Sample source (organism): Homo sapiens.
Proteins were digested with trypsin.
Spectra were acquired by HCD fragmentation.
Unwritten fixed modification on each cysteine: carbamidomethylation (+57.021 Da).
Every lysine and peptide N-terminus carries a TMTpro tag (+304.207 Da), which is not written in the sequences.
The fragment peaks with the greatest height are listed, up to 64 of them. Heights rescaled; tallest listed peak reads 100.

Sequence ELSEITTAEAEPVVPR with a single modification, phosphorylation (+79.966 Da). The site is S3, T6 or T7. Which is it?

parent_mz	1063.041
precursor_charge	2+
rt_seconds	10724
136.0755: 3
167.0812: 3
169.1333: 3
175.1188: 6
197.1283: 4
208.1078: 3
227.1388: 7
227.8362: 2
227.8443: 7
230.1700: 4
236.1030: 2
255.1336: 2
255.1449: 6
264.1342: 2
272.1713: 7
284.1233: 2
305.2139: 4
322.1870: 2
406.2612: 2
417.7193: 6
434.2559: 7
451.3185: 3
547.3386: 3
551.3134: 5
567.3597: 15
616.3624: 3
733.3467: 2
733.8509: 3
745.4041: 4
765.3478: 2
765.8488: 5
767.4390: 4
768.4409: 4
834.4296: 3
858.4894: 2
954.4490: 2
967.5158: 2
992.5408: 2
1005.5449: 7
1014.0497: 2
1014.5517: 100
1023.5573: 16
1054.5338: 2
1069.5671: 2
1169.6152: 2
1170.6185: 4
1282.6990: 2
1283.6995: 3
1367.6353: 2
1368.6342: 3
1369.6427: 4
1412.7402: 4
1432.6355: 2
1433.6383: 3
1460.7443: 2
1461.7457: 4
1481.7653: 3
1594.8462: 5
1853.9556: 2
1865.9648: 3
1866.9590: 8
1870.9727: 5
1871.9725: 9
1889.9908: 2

Placement on S3 fits y11+ at 1169.6152 and y12+ at 1282.6990; placement on T6 does not. The evidence from y11+ at 1169.6152 and y12+ at 1282.6990 fits S3 and not T7. Site assignment: S3 (ELS(+79.97)EITTAEAEPVVPR).

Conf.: confident, 99%
Fragment annotation: y1+ at 175.1188, y2+ at 272.1713, y5+ at 567.3597, y7+ at 767.4390, y9+ at 967.5158, y11+ at 1169.6152, y12+ at 1282.6990, b1+ at 434.2559, b2+ at 547.3386, y2-NH3+ at 255.1449, b3-H3PO4+ at 616.3624, b4-H3PO4+ at 745.4041, b5-H3PO4+ at 858.4894, b11-H3PO4+ at 1460.7443, a1+ at 406.2612, prec-H3PO4++ at 1014.0497, prec-NH3++ at 1054.5338, cleaved tag at 305.2139